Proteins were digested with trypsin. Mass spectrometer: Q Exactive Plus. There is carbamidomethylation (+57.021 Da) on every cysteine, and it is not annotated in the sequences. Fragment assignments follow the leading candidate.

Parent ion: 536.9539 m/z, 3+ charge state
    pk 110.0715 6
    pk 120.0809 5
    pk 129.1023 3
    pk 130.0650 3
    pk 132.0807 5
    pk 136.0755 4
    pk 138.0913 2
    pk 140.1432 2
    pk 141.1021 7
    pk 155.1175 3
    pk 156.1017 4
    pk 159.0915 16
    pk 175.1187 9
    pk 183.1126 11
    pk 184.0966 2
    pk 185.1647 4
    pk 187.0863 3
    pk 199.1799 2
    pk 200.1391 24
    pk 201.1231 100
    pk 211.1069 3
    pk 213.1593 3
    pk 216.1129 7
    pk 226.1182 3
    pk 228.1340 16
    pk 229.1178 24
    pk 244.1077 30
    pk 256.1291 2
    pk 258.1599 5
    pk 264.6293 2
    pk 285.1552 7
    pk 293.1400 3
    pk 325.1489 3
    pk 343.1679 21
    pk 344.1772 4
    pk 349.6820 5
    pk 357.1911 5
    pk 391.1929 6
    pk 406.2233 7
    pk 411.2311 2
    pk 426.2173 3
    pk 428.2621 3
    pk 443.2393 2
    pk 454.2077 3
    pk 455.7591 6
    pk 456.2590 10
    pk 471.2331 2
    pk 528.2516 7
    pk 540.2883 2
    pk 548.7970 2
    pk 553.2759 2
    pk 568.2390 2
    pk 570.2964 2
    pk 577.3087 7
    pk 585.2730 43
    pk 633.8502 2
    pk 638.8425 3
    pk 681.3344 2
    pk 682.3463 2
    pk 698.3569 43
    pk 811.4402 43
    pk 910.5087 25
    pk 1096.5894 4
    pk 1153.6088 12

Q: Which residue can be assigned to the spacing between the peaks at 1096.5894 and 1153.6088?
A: Peak-to-peak difference 57.0194; matches glycine (G), residue mass 57.0215.

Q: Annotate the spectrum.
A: {"y1 +R": 175.12, "y3 +SE": 391.19, "y4 +H": 528.25, "y4^2": 264.63, "y5 +G": 585.27, "y5^2": 293.14, "y6 +L": 698.36, "y6^2": 349.68, "y7 +I": 811.44, "y7^2": 406.22, "y8 +V": 910.51, "y8^2": 455.76, "y9 +W": 1096.59, "y9^2": 548.80, "y10 +G": 1153.61, "y10^2": 577.31, "y11^2 +I": 633.85, "b2 +DL": 229.12, "y9-NH3^2": 540.29, "b2-H2O": 211.11, "b3-H2O": 325.15, "b6-H2O": 681.33, "a2": 201.12, "internal VI-CO": 185.16, "internal LN-CO": 200.14, "internal VI": 213.16, "internal GW-CO": 216.11, "internal LN": 228.13, "internal GW": 244.11, "internal NIG": 285.16, "internal IGW": 357.19, "internal IGWV": 456.26, "internal NIGW": 471.23, "Imm-H": 110.07, "Imm-W": 159.09}

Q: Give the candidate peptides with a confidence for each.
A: DLNIGWVILGHSER
Certainty: very strong, 99%

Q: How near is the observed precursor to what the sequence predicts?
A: Theory gives m/z 536.9546; the error is then -1.3 ppm.

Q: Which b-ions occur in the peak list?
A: b2.

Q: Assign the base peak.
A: m/z 201.1231 is assigned as a2, that is, the first 2 residues (DL), charge 1+, minus CO.